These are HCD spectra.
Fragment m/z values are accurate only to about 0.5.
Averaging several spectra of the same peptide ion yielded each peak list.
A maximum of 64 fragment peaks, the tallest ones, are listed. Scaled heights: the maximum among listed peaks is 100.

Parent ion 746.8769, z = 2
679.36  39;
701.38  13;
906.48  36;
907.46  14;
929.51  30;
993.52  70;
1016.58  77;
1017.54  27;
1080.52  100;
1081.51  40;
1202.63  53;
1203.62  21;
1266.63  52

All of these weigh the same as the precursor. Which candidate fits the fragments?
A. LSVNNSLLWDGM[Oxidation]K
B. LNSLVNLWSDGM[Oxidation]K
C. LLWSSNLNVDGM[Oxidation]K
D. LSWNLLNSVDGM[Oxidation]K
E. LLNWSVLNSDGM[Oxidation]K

C = LLWSSNLNVDGM[Oxidation]K. Matched b and y fragment ions: 0 for A, 0 for B, 6 for C, 0 for D and 1 for E.

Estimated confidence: secure
Fragment annotation: 679.36 -> y6+, 701.38 -> b6+, 906.48 -> y8+, 907.46 -> y8+ iso1, 993.52 -> y9+, 1080.52 -> y10+, 1081.51 -> y10+ iso1, 1266.63 -> y11+